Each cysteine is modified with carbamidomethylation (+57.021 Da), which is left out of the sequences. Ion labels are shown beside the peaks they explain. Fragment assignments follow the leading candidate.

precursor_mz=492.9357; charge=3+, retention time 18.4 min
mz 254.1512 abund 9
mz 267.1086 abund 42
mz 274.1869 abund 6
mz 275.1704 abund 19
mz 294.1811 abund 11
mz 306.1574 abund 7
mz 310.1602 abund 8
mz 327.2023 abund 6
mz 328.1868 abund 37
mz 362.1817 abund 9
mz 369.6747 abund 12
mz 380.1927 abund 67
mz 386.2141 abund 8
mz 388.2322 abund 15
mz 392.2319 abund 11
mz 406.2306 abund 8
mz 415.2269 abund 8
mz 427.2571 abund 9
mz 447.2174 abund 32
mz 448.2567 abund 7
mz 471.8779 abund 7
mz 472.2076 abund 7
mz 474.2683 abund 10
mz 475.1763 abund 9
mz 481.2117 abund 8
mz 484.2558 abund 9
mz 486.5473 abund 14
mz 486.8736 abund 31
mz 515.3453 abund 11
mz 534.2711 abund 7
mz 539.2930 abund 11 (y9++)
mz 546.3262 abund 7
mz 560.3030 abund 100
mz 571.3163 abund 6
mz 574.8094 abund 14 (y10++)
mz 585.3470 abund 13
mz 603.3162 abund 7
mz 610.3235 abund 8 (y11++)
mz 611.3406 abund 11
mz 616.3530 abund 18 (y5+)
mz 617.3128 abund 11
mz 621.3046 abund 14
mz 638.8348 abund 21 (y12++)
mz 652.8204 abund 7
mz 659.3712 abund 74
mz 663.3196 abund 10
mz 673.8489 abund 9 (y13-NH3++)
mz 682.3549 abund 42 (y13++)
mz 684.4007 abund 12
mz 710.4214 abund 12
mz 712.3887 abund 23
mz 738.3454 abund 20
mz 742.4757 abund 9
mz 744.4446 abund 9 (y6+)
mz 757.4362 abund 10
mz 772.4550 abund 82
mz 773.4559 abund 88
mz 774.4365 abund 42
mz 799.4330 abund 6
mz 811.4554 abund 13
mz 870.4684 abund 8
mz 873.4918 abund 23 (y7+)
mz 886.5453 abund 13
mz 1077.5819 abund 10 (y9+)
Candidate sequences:
- ISGAAGFEKPCIVK (confidence 0.90)
Mods: only the fixed ones
Chemical formula: C66H109N17O19S
Mass error: +3.1 ppm
Backbone bonds with an ion: 8 of 13
Observed mass: 1475.785 Da
Stretches of unproven order: G6-F7, P10-K14
Further peaks fit a co-eluting peptide: DVLVIGDGAK (2+, m/z 493.78): 275.1704 is y3+, 328.1868 is b3+, 427.2571 is b4+, 447.2174 is y5+, 560.3030 is y6+, 659.3712 is y7+, 712.3887 is b7+, 772.4550 is y8+

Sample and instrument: Taxonomy: Myxococcus xanthus. The study asks how the diguanylate cyclase DmxA is recruited to the cell division site in Myxococcus xanthus and how its cytokinesis-timed c-di-GMP burst yields phenotypically similar daughter cells. Proximity labelling with miniTurbo-tagged baits (DmxA, FtsK) versus an sfGFP-miniTurbo control was used in cephalexin-treated cells to find divisome partners. Sample details: material: cells; treatment: biotin 100 µM and cephalexin 35 µg/ml; time: 4 h; medium: 1% CTT liquid medium; extract: streptavidin enrichment of biotinylated proteins, on-bead tryptic digest. Proteins were proteolysed with trypsin. Fragmentation: HCD; instrument: Orbitrap Exploris 480.